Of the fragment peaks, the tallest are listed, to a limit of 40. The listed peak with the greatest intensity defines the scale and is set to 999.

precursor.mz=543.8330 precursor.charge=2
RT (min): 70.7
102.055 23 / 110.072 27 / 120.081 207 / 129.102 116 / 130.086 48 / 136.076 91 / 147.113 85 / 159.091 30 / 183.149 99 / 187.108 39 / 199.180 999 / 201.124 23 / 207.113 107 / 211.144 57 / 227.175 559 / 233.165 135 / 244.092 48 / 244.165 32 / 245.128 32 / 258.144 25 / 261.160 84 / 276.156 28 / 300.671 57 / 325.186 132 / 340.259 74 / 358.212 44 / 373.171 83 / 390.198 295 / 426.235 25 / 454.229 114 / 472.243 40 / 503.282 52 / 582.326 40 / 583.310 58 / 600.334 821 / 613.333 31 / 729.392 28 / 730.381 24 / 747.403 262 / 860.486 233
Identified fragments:
| m/z | ion |
|---|---|
| 147.11 | y1 |
| 276.16 | y2 |
| 390.20 | y3 |
| 503.28 | y4 |
| 600.33 | y5 |
| 300.67 | y5^2 |
| 747.40 | y6 |
| 860.49 | y7 |
| 227.18 | b2 |
| 340.26 | b3 |
| 129.10 | y1-H2O |
| 130.09 | y1-NH3 |
| 258.14 | y2-H2O |
| 373.17 | y3-NH3 |
| 582.33 | y5-H2O |
| 583.31 | y5-NH3 |
| 729.39 | y6-H2O |
| 730.38 | y6-NH3 |
| 199.18 | a2 |
| 183.15 | internal PI-CO |
| 211.14 | internal PI |
| 233.17 | internal LF-CO |
| 244.09 | internal NE |
| 245.13 | internal FP |
| 261.16 | internal LF |
| 325.19 | internal PIN |
| 358.21 | internal LFP |
| 454.23 | internal PINE |
| 102.06 | immonium E |
| 120.08 | immonium F |
Peptide: LILFPINEK, very high, 99%
PTMs: none
Error: +2.7 ppm
Matched intensity: 92%
Taxon: Drosophila melanogaster
Residues whose order the peaks leave open: none

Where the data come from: The origin of the sample is Drosophila melanogaster. Proteins were cut into peptides with trypsin. The peptide ions were fragmented by HCD; the mass spectrometer was Q Exactive.